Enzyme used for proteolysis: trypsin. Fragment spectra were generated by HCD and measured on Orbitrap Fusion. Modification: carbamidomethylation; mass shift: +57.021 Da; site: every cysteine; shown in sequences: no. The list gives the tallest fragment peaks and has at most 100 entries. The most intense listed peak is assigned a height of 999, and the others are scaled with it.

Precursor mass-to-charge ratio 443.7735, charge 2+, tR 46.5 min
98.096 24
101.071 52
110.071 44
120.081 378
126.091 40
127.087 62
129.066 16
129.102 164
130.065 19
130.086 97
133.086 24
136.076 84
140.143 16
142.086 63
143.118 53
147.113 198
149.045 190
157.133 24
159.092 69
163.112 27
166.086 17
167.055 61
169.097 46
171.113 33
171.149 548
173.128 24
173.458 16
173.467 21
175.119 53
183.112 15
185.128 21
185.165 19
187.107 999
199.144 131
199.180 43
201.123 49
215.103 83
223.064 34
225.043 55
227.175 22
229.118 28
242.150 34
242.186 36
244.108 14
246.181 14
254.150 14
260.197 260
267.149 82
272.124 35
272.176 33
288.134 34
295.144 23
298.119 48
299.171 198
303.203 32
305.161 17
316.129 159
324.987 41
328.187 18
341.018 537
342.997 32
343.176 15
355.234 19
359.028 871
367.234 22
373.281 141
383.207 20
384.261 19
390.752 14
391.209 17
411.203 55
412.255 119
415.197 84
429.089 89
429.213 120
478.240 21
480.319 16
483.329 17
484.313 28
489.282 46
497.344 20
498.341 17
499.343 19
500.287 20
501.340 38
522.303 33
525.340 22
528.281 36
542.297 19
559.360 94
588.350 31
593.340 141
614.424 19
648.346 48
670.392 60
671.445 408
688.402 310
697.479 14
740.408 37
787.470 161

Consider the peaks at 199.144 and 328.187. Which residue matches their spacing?
It works out to 129.043, which fits glutamate (E) (residue mass 129.043).

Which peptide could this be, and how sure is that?
#1 VVEWILK, probability 0.99

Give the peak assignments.
y1-H2O (129.102), y1-NH3 (130.086), y1 (147.113), immonium W (159.092), a2 (171.149), b2 (199.144), y2-H2O (242.186), y2 (260.197), b3 (328.187), y3 (373.281), int(EWI-H2O) (411.203), int(VEW) (415.197), int(EWI) (429.213), int(VEWI) (528.281), int(EWIL) (542.297), y4 (559.360), y5-H2O (670.392), y5 (688.402), y6 (787.470)